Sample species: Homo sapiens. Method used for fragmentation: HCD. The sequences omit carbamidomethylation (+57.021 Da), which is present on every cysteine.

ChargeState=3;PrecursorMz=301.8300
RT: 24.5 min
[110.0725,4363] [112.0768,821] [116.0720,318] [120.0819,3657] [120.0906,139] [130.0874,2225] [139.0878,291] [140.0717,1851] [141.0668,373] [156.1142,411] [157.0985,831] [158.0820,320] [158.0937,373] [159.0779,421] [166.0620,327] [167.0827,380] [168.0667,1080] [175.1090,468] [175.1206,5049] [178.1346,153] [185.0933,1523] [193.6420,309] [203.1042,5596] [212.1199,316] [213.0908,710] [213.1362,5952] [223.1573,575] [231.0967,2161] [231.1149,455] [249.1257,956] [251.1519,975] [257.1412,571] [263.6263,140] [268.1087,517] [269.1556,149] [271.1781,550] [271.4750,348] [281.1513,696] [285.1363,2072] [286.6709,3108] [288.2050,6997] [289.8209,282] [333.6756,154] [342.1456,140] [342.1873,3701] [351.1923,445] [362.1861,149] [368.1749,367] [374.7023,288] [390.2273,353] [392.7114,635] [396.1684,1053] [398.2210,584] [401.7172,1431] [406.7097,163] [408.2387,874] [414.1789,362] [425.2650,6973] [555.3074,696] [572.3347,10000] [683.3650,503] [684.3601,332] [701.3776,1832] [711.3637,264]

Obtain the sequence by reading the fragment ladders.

For the precursor at m/z 301.8300 in charge state 3+, the neutral mass is 902.468 Da.

Reading the y ions from the C-terminus, with water plus a proton (19.018) as the start:
y1 175.1206: +156.1028 = R
y2 288.2050: +113.0844 = L/I
y3 425.2650: +137.0600 = H
y4 572.3347: +147.0697 = F
y5 701.3776: +129.0429 = E
From the end of the y ladder to the whole peptide (MH+): 202.10 = tentatively T + T

Partial sequence: [202.10]EFHLR. Leu and Ile weigh the same, so both are written L.

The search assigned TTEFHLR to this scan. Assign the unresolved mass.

- TT: calculated 202.095, observed 202.10
Total: 902.461 Da calculated, 902.468 Da from the precursor.

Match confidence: secure, 99%
Ions assigned:
175.1206 y1
288.2050 y2
425.2650 y3
213.1362 y3^2
572.3347 y4
286.6709 y4^2
701.3776 y5
351.1923 y5^2
401.7172 y6^2
203.1042 b2
158.0937 y1-17
271.1781 y2-17
408.2387 y3-17
555.3074 y4-17
683.3650 y5-18
342.1873 y5-18^2
392.7114 y6-18^2
185.0933 b2-18
175.1090 a2
223.1573 internal HL-28
251.1519 internal HL
257.1412 internal FH-28
285.1363 internal FH
396.1684 internal EFH-18
398.2210 internal FHL
414.1789 internal EFH
110.0725 H immonium
120.0819 F immonium